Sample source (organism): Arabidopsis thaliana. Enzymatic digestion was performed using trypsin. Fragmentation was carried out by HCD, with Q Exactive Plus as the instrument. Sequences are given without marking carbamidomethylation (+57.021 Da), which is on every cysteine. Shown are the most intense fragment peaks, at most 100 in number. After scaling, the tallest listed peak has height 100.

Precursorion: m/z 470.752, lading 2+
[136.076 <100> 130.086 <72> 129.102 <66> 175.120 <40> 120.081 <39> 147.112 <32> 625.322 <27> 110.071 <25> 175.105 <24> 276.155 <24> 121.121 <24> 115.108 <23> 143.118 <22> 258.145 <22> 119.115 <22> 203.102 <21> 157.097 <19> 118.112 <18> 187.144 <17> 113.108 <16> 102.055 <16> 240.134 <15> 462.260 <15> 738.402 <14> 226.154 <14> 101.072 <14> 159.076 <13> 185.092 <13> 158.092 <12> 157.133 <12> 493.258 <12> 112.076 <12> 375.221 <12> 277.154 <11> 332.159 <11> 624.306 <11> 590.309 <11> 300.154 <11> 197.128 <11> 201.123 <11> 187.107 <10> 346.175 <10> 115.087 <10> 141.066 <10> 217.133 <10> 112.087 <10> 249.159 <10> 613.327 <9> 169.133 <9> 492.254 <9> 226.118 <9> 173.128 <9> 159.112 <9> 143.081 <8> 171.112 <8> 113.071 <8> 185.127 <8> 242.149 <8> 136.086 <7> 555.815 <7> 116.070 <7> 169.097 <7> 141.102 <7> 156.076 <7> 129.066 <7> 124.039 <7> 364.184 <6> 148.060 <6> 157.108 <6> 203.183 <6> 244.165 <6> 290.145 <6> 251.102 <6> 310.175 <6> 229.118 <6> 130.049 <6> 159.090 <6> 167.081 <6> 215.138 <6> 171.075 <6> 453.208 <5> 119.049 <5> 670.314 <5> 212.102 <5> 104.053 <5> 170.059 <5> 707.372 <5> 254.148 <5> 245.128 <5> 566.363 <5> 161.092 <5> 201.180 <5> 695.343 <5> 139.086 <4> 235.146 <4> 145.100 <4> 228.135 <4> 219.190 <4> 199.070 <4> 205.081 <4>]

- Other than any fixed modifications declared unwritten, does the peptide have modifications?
  None to report.

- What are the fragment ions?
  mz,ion
147.112,y(1) +K
276.155,y(2) +E
375.221,y(3) +V
462.260,y(4) +S
625.322,y(5) +Y
738.402,y(6) +I
203.102,b(2) +TT
129.102,y(1)-H2O
130.086,y(1)-NH3
258.145,y(2)-H2O
185.092,b(2)-H2O
175.105,a(2)
346.175,int IYS-H2O
364.184,int IYS
102.055,imm. E
136.076,imm. Y

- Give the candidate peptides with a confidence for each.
  TTIYSVEK
Chance of being right: 99%

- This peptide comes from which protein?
  Heat shock 70 kDa protein 9, mitochondrial (HSP70-9, Q8GUM2), residues 585 to 592; the same sequence is also encoded elsewhere (other genes: 1).

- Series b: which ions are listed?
  b2.

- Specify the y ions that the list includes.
  y1, y2, y3, y4, y5 and y6.